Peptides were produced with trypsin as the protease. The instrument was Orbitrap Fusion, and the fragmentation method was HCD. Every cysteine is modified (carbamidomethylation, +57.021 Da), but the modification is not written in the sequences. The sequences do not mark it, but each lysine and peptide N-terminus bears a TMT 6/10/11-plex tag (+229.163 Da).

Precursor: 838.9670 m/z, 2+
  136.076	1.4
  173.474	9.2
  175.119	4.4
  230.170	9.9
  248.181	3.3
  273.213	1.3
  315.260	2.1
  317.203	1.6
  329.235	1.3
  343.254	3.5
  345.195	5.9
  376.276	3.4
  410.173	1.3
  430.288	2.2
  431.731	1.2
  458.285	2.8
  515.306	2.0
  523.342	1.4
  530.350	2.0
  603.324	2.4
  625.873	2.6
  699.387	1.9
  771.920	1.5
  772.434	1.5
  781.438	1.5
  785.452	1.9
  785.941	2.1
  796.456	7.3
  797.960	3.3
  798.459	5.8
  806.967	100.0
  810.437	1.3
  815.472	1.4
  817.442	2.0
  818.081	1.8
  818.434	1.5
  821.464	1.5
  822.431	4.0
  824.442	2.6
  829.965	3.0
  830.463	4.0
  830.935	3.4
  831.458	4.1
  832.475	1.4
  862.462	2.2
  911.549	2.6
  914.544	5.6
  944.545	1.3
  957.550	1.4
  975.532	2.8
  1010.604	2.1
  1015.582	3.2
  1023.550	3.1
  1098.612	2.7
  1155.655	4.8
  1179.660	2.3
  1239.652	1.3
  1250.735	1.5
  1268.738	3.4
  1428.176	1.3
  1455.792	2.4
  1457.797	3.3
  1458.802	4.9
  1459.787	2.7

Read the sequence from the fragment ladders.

Precursor: m/z 838.9670; charge: 2+; neutral mass: 1675.919 Da.

Here is the y series, read from the C-terminus and starting from water plus a proton (19.018):
y1 175.119: +156.101 = R
y? 603.324: +428.205 = residues not identified by this step
y? 815.472: +212.148 = a gap, perhaps L/I + V
y? 914.544: +99.072 = V
y? 1015.582: +101.038 = T
Last y -> MH+ (whole peptide): 661.34 = residues not identified by this step

From a start of one proton (1.007), the b ions read from the N-terminal end:
b1 345.195: +344.188 = D with the terminal +229.16
b2 458.285: +113.090 = L/I
b3 515.306: +57.021 = G
b? 862.462: +347.156 = residues not identified by this step
b? 975.532: +113.070 = L/I

From b 515.306, y 1015.582 and the neutral mass: 147.05 = M(+15.99)
From b 975.532, y 603.324 and the neutral mass: 99.08 = V

Combined: DLGM[Oxidation]TVLV{428.205}R. These steps give only the mass of each gap. L is written for L/I.

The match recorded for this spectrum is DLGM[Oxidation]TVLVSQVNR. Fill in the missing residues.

428.205: SQVN, 428.202 by calculation
The peptide's calculated mass is 1675.913 Da.

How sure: 99%
Fragment matches:
806.97  p-CH4SO²⁺
230.17  tag ion
345.20  b1
798.46  y7-NH3
914.54  y8
1155.66  y11-CH4SO
175.12  y1
830.46  p-NH3²⁺
1268.74  y12-CH4SO
1015.58  y9
829.97  p-H2O²⁺
975.53  b7
458.29  b2
603.32  y5
430.29  a2
862.46  b6
1010.60  b8-CH4SO
515.31  b3
699.39  b5-CH4SO
317.20  a1
815.47  y7